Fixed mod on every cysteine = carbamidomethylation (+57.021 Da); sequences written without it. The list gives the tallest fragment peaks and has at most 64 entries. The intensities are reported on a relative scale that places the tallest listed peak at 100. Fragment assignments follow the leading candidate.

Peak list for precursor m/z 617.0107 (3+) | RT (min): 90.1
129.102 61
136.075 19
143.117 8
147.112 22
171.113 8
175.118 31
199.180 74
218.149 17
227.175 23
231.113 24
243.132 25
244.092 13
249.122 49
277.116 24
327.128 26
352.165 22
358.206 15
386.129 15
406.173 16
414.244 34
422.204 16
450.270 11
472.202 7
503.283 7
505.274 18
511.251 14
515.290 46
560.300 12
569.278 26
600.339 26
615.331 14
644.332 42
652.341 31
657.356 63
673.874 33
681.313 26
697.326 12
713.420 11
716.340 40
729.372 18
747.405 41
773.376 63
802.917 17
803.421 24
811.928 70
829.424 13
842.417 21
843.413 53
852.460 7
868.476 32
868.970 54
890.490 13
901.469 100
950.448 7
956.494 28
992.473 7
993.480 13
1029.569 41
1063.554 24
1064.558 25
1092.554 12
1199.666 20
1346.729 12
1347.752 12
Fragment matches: y1 +R = 175.118 | y4 +PAA = 414.244 | y5 +T = 515.290 | y6 +E = 644.332 | y7 +E = 773.376 | y8 +K = 901.469 | y9 +K = 1029.569 | y11 +GL = 1199.666 | y11 2+ = 600.339 | y12 +F = 1346.729 | y12 2+ = 673.874 | y13 2+ +F = 747.405 | y14 2+ +E = 811.928 | y15 2+ +L = 868.476 | b2 +IL = 227.175 | b4 +EF = 503.283 | y14-H2O 2+ = 802.917 | y14-NH3 2+ = 803.421 | a2 = 199.180 | internal GL-CO = 143.117 | internal GL = 171.113 | internal LE = 243.132 | internal EF-CO = 249.122 | internal EF = 277.116 | internal FFG = 352.165
Candidates, best first:
1. ILEFFGLKKEETPAAR (prob. 0.99)
Error: -2.3 ppm
Share of listed intensity explained: 51%
Species: Mytilus edulis
Order taken from the database: G6-L7, P13-A15

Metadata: The sample analysed here came from Mytilus edulis. Experimental condition: material: digestive gland mitochondria; extract: phosphoprotein enrichment; treatment: normoxic control. Peptides were produced with trypsin as the protease. The instrument used was Q Exactive.